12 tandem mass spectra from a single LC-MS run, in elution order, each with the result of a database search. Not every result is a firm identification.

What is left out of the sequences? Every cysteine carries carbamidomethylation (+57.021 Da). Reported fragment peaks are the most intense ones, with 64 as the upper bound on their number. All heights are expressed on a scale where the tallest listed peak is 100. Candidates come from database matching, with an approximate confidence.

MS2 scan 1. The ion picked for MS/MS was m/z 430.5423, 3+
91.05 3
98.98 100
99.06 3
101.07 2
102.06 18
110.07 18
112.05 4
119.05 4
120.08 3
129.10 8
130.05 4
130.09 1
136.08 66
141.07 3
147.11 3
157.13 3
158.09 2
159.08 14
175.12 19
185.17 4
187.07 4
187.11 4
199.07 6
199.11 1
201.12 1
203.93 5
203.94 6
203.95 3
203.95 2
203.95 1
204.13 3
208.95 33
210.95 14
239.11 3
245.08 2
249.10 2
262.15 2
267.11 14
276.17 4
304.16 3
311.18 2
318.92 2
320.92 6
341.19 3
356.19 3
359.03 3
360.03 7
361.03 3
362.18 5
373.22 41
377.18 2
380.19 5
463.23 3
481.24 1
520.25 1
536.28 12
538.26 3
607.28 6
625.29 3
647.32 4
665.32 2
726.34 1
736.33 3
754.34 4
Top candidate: HELTGSEYPTR
Match confidence: almost certain
Theoretical neutral mass: 1288.6048 Da; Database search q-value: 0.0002
Fragment annotation:
136.08 immonium Y
373.22 y3
175.12 y1
102.06 immonium E
110.07 immonium H
267.11 b2
159.08 int. TG
536.28 y4
607.28 b6-H2O
362.18 b3-H2O
380.19 b3
276.17 y2
754.34 b7
647.32 y5-H2O
187.11 y3^2+
141.07 int. TG-H2O
538.26 b5
356.19 y3-NH3
239.11 a2
463.23 b4-H2O
625.29 b6
736.33 b7-H2O
249.10 b2-H2O
665.32 y5
158.09 y1-NH3
726.34 a7
481.24 b4
520.25 b5-H2O
199.11 int. PT

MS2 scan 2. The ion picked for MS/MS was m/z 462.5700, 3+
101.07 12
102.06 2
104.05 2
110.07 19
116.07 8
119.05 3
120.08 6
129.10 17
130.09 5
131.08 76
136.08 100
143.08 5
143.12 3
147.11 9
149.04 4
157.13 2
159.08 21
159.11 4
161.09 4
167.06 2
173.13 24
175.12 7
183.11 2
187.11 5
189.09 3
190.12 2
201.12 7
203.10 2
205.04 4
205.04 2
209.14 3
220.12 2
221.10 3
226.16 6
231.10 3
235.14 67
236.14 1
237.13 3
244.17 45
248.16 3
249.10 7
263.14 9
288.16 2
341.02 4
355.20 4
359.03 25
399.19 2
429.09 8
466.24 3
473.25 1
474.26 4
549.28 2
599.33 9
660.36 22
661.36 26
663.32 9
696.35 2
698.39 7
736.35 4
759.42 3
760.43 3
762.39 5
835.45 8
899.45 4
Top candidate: SASLQHVNNM[Oxidation]LR
Match confidence: almost certain
Theoretical neutral mass: 1384.6881 Da; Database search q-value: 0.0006
Fragment annotation:
131.08 a2
159.08 b2
110.07 immonium H
101.07 immonium Q
663.32 y5
599.33 y5-CH4SO
835.45 y7-CH4SO
175.12 y1
698.39 y6-CH4SO
762.39 y6
899.45 y7
466.24 int. SLQH
549.28 y4
104.05 immonium M

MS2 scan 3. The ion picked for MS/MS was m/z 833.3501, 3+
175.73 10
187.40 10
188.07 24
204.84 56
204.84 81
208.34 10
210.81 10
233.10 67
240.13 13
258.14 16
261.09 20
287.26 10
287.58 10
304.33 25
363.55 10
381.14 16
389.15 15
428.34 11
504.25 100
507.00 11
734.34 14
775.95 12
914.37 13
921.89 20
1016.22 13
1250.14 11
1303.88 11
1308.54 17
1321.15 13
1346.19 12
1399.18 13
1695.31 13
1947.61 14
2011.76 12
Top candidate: MEQGTEEEKEPAEM[Oxidation]ETEPMEK
Match confidence: about even
Fragment annotation:
504.25 y4
233.10 a2
261.09 b2
258.14 y2-H2O
389.15 b3
734.34 y6

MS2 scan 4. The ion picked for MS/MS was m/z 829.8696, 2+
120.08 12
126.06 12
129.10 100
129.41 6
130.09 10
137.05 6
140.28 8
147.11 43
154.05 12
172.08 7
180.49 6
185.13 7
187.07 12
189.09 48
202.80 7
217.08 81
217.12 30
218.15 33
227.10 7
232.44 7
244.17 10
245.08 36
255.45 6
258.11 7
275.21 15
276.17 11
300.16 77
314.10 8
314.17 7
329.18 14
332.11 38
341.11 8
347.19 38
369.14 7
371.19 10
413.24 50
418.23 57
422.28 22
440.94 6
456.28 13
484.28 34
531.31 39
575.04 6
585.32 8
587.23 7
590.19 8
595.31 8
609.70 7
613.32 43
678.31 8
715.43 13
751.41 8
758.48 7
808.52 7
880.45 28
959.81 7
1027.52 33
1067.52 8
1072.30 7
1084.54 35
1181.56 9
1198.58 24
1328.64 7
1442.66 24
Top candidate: SEDENGFENSQFKK
Match confidence: almost certain
Theoretical neutral mass: 1657.7220 Da; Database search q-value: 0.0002
Fragment annotation:
129.10 y1-H2O
217.08 b2
189.09 a2
147.11 y1
332.11 b3
1084.54 y9
1027.52 y8
880.45 y7
1198.58 y10
1442.66 y12
422.28 y3
275.21 y2
120.08 immonium F
130.09 y1-NH3
1181.56 y10-NH3
1067.52 y9-NH3
314.10 b3-H2O
751.41 y6

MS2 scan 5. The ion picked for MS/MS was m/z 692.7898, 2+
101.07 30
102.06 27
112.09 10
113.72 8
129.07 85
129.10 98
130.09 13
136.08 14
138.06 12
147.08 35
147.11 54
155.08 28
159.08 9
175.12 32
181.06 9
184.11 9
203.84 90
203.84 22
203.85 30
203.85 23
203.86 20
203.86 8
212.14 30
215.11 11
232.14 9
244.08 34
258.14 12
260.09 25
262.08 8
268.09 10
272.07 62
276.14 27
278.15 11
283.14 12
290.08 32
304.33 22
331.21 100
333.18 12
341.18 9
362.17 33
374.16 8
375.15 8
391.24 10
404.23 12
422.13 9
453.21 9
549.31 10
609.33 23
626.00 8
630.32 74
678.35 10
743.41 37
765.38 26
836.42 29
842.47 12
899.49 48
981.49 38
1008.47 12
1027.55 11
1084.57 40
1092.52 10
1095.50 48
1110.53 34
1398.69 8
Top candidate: ECSGDASESALMK
Match confidence: almost certain
Theoretical neutral mass: 1383.5646 Da; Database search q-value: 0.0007
Fragment annotation:
129.10 y1-H2O
272.07 b2-H2O
147.11 y1
1095.50 y11
290.08 b2
836.42 y8
102.06 a1
765.38 y7
260.09 int. SGD
130.09 y1-NH3
1008.47 y10
278.15 y2
549.31 y5
678.35 y6
391.24 y3
375.15 int. ASES
262.08 a2
Apparently also in the isolation window: M[Oxidation]KETAEAYLGEK, charge 2, m/z 693.34; its peaks: b2 276.14, y3 333.18, y5 609.33, y9 981.49, y10 1110.53

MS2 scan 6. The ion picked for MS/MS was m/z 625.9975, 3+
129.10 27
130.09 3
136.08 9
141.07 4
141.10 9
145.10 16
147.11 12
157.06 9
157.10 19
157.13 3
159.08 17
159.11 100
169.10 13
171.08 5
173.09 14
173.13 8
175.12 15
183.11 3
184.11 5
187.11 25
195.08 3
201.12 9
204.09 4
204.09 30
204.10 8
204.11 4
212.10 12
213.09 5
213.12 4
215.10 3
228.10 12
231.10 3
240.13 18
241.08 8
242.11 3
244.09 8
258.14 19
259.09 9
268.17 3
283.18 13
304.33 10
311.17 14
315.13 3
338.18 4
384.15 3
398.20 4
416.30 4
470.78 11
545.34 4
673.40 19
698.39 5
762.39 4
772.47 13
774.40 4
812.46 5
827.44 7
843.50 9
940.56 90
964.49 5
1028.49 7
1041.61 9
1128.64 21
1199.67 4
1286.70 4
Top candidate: VGTASSSSASTPAVQELRK
Match confidence: almost certain
Theoretical neutral mass: 1874.9698 Da; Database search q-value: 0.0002
Fragment annotation:
940.56 y8
129.10 a2
1128.64 y10
673.40 y5
258.14 b3
157.10 b2
240.13 b3-H2O
159.08 int. GT
145.10 int. TA-CO
311.17 b4-H2O
173.09 int. TA
772.47 y6
169.10 int. PA
147.11 y1
470.78 y8^2+
1041.61 y9
843.50 y7
141.10 int. PA-CO
545.34 y4
141.07 int. GT-H2O
416.30 y3
1286.70 y12
1199.67 y11
774.40 y15^2+
398.20 b5-H2O
130.09 y1-NH3
268.17 int. PAV

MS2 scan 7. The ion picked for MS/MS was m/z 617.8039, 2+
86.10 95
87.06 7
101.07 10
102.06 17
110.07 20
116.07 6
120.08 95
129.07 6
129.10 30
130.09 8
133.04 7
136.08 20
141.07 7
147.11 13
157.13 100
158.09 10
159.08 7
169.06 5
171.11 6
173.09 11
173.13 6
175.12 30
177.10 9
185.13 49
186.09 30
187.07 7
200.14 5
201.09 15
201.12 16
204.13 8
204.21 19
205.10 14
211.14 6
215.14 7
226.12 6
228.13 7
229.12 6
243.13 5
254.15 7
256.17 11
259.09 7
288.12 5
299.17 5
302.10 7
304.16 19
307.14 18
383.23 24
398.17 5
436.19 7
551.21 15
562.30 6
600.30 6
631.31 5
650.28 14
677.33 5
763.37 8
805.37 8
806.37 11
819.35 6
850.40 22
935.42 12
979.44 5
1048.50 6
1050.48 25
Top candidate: AIAESLVDECK
Match confidence: almost certain
Theoretical neutral mass: 1233.5911 Da; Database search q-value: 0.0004
Fragment annotation:
157.13 a2
86.10 immonium L/I
185.13 b2
129.10 y1-H2O
1050.48 y9
850.40 y7
307.14 y2
102.06 immonium E
551.21 y4
650.28 y5
147.11 y1
256.17 b3
763.37 y6
130.09 y1-NH3
133.04 immonium C(cam)
436.19 y3
979.44 y8
288.12 int. AES

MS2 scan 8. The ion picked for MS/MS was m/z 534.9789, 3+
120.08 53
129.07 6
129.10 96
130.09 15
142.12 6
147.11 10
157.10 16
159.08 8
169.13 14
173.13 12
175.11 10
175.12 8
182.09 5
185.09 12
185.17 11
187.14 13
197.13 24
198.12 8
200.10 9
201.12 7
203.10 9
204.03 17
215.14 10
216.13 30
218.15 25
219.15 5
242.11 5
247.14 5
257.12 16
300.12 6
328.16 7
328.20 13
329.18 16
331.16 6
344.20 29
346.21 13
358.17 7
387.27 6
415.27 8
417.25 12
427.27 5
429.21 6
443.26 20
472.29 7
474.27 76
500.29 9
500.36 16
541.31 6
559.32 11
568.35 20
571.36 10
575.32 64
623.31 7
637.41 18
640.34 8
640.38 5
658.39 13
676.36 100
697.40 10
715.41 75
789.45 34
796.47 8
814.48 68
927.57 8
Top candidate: GVSKPVFVITTGAQAK
Match confidence: almost certain
Theoretical neutral mass: 1601.9141 Da; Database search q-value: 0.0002
Fragment annotation:
676.36 y7
129.10 a2
474.27 y5
715.41 b7
814.48 b8
575.32 y6
120.08 immonium F
789.45 y8
216.13 a3
344.20 int. PVF
218.15 y2
197.13 int. PV
568.35 b6
443.26 int. PVFV
257.12 int. GAQ
329.18 y3-NH3
157.10 b2
130.09 y1-NH3
169.13 int. PV-CO
346.21 y3
328.20 y3-H2O
187.14 int. IT-CO
185.09 int. TT-H2O
417.25 y4
697.40 b7-H2O
175.11 int. TT-CO
215.14 int. IT
147.11 y1
200.10 int. AQ
203.10 int. TT
159.08 int. TG
927.57 b9
796.47 b8-H2O
472.29 int. KPVF
358.17 int. TGAQ
328.16 int. GAQA
201.12 y2-NH3
129.07 int. GA
331.16 int. TTGA
247.14 int. VF
219.15 int. VF-CO

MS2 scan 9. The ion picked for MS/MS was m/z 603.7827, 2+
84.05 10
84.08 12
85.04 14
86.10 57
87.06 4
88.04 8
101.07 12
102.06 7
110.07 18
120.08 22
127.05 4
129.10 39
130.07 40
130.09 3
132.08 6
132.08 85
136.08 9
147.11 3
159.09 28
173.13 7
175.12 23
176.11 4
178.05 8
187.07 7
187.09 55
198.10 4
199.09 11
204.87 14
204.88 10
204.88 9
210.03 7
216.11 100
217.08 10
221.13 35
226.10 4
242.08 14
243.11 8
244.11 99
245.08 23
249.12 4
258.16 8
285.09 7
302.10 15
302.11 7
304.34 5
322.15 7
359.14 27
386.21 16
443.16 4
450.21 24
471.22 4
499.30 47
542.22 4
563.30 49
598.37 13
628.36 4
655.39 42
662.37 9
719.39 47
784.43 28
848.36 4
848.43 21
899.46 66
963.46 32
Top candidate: GWDEGVLQM[Oxidation]R
Match confidence: almost certain
Theoretical neutral mass: 1205.5499 Da; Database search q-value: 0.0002
Fragment annotation:
216.11 a2
244.11 b2
899.46 y8-CH4SO
86.10 immonium L/I
563.30 y4
499.30 y4-CH4SO
719.39 y6
655.39 y6-CH4SO
963.46 y8
159.09 immonium W
784.43 y7-CH4SO
359.14 b3
450.21 y3
175.12 y1
848.43 y7
386.21 y3-CH4SO
302.10 int. DEG
598.37 y5-CH4SO
101.07 immonium Q
84.05 immonium E-H2O
662.37 y5
258.16 y2-CH4SO
88.04 immonium D
322.15 y2
102.06 immonium E
226.10 b2-H2O

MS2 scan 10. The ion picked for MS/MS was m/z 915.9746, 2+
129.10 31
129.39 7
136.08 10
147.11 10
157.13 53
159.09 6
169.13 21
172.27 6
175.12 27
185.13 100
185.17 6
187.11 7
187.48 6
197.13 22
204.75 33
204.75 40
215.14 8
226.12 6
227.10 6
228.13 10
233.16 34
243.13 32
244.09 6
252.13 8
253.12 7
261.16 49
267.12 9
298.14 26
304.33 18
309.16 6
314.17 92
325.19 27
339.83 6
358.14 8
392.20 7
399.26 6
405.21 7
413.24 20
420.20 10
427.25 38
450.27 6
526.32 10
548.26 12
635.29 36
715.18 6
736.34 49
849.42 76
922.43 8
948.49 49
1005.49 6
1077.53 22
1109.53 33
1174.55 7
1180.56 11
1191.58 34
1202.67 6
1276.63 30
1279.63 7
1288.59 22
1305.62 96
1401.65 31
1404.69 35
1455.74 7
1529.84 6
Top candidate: ALELVNNEVLTSQGGMR
Match confidence: almost certain
Theoretical neutral mass: 1829.9305 Da; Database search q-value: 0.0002
Fragment annotation:
185.13 b2
1305.62 y12
314.17 b3
849.42 y8
157.13 a2
948.49 y9
736.34 y7
427.25 b4
635.29 y6
1404.69 y13
1191.58 y11
243.13 int. LE
175.12 y1
197.13 int. LT-H2O
1077.53 y10
1288.59 y12-NH3
548.26 y5
420.20 y4
526.32 b5
215.14 int. LT
358.14 int. NNE
1174.55 y11-NH3
244.09 int. NE
399.26 a4

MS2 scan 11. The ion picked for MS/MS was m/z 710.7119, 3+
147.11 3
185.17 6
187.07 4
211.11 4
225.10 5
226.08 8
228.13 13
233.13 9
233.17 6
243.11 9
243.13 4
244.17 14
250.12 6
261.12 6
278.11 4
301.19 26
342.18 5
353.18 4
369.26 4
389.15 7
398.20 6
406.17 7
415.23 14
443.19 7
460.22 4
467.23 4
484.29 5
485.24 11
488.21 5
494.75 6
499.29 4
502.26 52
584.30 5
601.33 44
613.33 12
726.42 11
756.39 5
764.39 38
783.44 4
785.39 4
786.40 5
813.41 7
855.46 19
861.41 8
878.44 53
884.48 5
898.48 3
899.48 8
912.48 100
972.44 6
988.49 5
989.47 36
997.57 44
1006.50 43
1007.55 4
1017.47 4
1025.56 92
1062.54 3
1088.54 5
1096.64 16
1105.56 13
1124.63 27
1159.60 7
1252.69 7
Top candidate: VLRDELEGLVQNYVSNGPK
Match confidence: almost certain
Theoretical neutral mass: 2129.1117 Da; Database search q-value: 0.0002
Fragment annotation:
912.48 b8
1025.56 b9
878.44 y8
502.26 y5
601.33 y6
997.57 a9
1006.50 y9
764.39 y7
989.47 y9-NH3
1124.63 b10
301.19 y3
855.46 b7
1096.64 a10
415.23 y4
244.17 y2
228.13 int. VQ
1105.56 y10
613.33 b5
726.42 b6
485.24 y5-NH3
243.11 int. QN
861.41 y8-NH3
1252.69 b11
406.17 int. QNY
185.17 a2
398.20 y4-NH3
250.12 int. NY-CO
494.75 y9-H2O^2+
988.49 y9-H2O
1088.54 y10-NH3
342.18 int. VQN
484.29 b4
756.39 b13-H2O^2+
884.48 a8
584.30 y6-NH3
187.07 int. EG
278.11 int. NY
1007.55 b9-H2O
369.26 b3
243.13 int. EL
147.11 y1

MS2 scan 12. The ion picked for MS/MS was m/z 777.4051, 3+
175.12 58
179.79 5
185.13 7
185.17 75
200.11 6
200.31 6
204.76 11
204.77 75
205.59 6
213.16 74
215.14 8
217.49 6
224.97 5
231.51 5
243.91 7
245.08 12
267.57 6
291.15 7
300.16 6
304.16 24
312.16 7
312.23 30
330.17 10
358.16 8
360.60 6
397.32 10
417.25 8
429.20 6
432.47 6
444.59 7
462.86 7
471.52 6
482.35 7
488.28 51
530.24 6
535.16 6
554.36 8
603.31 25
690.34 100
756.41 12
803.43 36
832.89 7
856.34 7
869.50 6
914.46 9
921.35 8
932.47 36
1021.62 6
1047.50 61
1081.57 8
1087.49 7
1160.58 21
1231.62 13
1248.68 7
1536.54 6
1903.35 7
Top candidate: IVVLESDLTEALDELSDALER
Match confidence: almost certain
Theoretical neutral mass: 2329.1901 Da; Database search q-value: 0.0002
Fragment annotation:
690.34 y6
185.17 a2
213.16 b2
1047.50 y9
175.12 y1
488.28 y4
932.47 y8
803.43 y7
312.23 b3
603.31 y5
304.16 y2
1160.58 y10
1231.62 y11
756.41 b7
245.08 int. DE
330.17 int. LES
914.46 y8-H2O
1081.57 b10-H2O
215.14 int. LT
554.36 b5
417.25 y3
358.16 int. LDE
185.13 int. AL
312.16 int. LES-H2O
429.20 int. EALD
300.16 int. ALD
869.50 b8

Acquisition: Peptides were produced with trypsin as the protease. The measurements were made on Q Exactive.